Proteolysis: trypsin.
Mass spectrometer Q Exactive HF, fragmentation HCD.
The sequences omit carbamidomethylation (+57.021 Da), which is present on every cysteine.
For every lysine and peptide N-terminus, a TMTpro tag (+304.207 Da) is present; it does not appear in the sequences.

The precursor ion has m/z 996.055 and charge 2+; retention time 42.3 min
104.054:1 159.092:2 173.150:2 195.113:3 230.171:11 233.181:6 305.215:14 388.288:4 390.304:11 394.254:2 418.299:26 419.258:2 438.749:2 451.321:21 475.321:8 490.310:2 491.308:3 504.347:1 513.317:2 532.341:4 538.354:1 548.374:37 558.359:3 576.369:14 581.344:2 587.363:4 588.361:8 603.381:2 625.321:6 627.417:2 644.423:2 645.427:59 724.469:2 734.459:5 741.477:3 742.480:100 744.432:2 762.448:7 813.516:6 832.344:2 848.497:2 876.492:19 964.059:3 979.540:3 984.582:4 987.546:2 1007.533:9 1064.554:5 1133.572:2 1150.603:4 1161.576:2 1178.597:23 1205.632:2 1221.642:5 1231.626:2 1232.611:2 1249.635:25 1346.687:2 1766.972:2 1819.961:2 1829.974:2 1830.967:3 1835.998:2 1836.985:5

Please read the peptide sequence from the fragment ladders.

Neutral precursor mass: 1990.095 Da, from m/z 996.055 at charge 2+.

Reading from the C-terminal end, the y series starts at water plus a proton (19.018):
y1 451.321: +432.303 = K(+304.21)
y2 548.374: +97.053 = P
y3 645.427: +97.053 = P
y4 742.480: +97.053 = P
y5 813.516: +71.036 = A
y7 984.582: +171.066 = a gap that may be G + N (this step gives no order)
Remainder from the last y ion to MH+: 1006.52 = a stretch that the mass alone does not identify

From the N-terminus, the b series, with one proton (1.007) as its origin:
b1 418.299: +417.292 = L/I with the terminal +304.21
b2 475.321: +57.022 = G
b3 576.369: +101.048 = T
b4 762.448: +186.079 = W
b5 876.492: +114.044 = N
b6 1007.533: +131.041 = M
b7 1064.554: +57.021 = G
b8 1178.597: +114.043 = N
b9 1249.635: +71.038 = A
b10 1346.687: +97.052 = P
Subtract the last b ion from the whole peptide (MH+, less water): 626.41 = a stretch that the mass alone does not identify

The peptide matched here is IGTWNMGNAPPPK; its mass is calculated as 1990.096 Da. The masses do not tell L from I, so that choice is not read from the ladders.

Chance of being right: 0.99
Marked peaks: 104.054 is Imm-M | 159.092 is Imm-W | 195.113 is internal-PP | 305.215 is cleaved tag | 390.304 is a1+ | 418.299 is b1+ | 451.321 is y1+ | 475.321 is b2+ | 548.374 is y2+ | 558.359 is b3-H2O+ | 576.369 is b3+ | 627.417 is y3-H2O+ | 645.427 is y3+ | 724.469 is y4-H2O+ | 734.459 is a4+ | 742.480 is y4+ | 744.432 is b4-H2O+ | 762.448 is b4+ | 813.516 is y5+ | 848.497 is a5+ | 876.492 is b5+ | 979.540 is a6+ | 984.582 is y7+ | 987.546 is prec-NH3++ | 1007.533 is b6+ | 1064.554 is b7+ | 1150.603 is a8+ | 1161.576 is b8-NH3+ | 1178.597 is b8+ | 1221.642 is a9+ | 1231.626 is b9-H2O+ | 1232.611 is b9-NH3+ | 1249.635 is b9+ | 1346.687 is b10+